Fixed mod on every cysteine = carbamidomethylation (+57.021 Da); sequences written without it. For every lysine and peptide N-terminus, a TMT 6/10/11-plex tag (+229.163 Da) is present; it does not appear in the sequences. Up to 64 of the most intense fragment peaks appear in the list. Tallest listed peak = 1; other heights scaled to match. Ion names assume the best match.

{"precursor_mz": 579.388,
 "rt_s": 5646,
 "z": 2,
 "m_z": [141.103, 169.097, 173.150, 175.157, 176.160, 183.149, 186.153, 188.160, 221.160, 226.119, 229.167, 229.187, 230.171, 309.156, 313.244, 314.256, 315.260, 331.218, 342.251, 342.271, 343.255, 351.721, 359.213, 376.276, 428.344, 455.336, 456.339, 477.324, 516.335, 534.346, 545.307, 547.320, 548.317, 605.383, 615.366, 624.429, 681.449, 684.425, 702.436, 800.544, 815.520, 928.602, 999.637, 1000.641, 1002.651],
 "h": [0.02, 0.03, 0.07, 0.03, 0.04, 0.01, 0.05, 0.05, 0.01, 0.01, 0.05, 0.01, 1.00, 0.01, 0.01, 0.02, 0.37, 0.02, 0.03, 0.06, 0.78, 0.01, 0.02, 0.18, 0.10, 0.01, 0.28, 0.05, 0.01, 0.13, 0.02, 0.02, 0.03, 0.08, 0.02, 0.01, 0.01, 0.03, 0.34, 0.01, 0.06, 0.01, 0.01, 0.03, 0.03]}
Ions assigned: y_1 376.28 | y_2 477.32 | y_3 534.35 | y_4 605.38 | y_5 702.44 | y_5++ 351.72 | y_6 815.52 | b_1 343.26 | b_2 456.34 | b_4 624.43 | b_5 681.45 | y_3-H2O 516.34 | y_5-H2O 684.43 | a_1 315.26 | a_2 428.34 | int. PA-CO 141.10 | int. PA 169.10 | int. PAG 226.12 | intact tag 230.17
Proposed peptide: LLPAGTK
Reliability: 99%
Chemical formula: C48[13C]8H98N10[15N]2O13
Monoisotopic mass: 1156.7585 Da
Backbone bonds with an ion: 6 of 6
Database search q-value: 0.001
Precursor neutral mass: 1156.761 Da
Order not fixed by the main ion series: none

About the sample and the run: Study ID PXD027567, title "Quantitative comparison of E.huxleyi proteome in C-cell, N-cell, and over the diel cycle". The sample was sourced from Emiliania huxleyi. The proteins were cleaved with trypsin. Mass spectrometer: Q Exactive HF. Fragmentation method: HCD.